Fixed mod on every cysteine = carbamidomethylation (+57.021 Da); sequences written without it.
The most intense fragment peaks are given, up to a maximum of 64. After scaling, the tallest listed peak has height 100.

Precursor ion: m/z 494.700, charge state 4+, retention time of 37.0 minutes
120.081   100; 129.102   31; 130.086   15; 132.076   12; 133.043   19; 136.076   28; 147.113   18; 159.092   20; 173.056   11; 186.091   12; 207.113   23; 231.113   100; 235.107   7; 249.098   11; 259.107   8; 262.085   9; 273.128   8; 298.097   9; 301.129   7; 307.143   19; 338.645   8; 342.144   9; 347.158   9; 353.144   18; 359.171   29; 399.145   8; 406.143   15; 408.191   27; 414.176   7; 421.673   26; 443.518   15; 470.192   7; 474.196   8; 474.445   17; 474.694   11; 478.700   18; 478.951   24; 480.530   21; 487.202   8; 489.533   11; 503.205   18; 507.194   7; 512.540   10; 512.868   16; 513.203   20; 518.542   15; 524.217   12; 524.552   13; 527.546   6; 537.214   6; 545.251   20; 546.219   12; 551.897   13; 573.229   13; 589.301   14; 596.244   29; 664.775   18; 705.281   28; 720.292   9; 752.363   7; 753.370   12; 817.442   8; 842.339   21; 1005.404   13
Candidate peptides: {"[Glu->pyro-Glu]-EFM[Oxidation]NQHWYHCHTCK": "70%"}
Ions assigned: immonium F = 120.081, y1-H2O = 129.102, y1-NH3 = 130.086, immonium C(cam) = 133.043, immonium Y = 136.076, y1 = 147.113, immonium W = 159.092, a2 = 231.113, b2 = 259.107, int. M[Oxidation]N = 262.085, y4^2+ = 273.128, int. HC = 298.097, int. YH = 301.129, y2 = 307.143, b3-CH4SO = 342.144, y5^2+ = 353.144, int. CHT = 399.145, b3 = 406.143, y3 = 408.191, y6^2+ = 421.673, y9^3+ = 443.518, p-CH4SO^4+ = 478.700, p-CH4SO^4+ M+1 = 478.951, y7^2+ = 503.205, y11^3+ = 524.217, y11^3+ M+1 = 524.552, int. FM[Oxidation]NQ = 537.214, y4 = 545.251, y12^3+ = 573.229, y8^2+ = 596.244, y9^2+ = 664.775, y5 = 705.281, y10-NH3^2+ = 720.292, y6 = 842.339, y7 = 1005.404

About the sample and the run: Origin (species): Trichoplusia ni. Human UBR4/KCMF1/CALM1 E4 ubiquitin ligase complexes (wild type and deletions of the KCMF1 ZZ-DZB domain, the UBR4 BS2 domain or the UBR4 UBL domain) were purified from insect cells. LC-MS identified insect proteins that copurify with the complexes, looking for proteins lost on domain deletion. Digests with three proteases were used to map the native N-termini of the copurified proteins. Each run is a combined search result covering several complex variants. The sample: strain: High Five cells; material: purified recombinant human UBR4/KCMF1/CALM1 complex with copurified insect proteins; extract: HisTrap affinity and size-exclusion purification. Protease: trypsin. The peptide ions were fragmented by HCD; the mass spectrometer was Orbitrap Exploris 480.